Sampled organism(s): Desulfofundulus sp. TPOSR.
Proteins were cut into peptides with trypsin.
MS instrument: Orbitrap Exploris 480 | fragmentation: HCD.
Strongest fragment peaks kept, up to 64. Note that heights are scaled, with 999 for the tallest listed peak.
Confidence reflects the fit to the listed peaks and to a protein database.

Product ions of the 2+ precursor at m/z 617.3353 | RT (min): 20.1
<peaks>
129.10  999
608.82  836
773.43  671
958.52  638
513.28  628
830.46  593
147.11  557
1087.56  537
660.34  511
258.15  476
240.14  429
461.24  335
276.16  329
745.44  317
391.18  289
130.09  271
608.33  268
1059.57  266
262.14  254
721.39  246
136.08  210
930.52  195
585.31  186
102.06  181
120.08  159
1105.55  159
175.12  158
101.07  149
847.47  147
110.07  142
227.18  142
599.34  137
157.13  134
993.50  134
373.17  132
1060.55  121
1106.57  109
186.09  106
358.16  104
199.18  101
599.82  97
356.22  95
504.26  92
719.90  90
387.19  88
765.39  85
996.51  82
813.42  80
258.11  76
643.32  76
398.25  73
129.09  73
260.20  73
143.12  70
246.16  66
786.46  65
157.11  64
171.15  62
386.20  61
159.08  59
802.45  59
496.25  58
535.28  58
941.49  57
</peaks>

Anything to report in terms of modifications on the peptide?
No modification to report.

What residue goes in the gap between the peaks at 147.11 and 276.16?
The peaks are 129.05 apart, matching glutamate (E) with residue mass 129.04.

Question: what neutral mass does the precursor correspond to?
Neutral mass = 2 × (m/z − 1.00728) = 1232.656 Da.

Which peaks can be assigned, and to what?
y1 (147.11) | y2 (276.16) | y4 (461.24) | y6 (721.39) | b3 (398.25) | b4 (513.28) | b5 (660.34) | b6 (773.43) | b7 (830.46) | b8 (958.52) | b9 (1087.56) | y1-H2O (129.10) | y1-NH3 (130.09) | y2-H2O (258.15) | y3-H2O (386.20) | y3-NH3 (387.19) | b4-NH3 (496.25) | b5-NH3 (643.32) | b8-NH3 (941.49) | b9-H2O 2+ (535.28) | a6 (745.44) | a8 (930.52) | a9 (1059.57) | parent-H2O 2+ (608.33) | parent-NH3 2+ (608.82) | internal GQ (186.09) | internal QE (258.11) | imm Q (101.07) | imm E (102.06) | imm F (120.08)

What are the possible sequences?
RLQDFIGQEK (prob. 99%)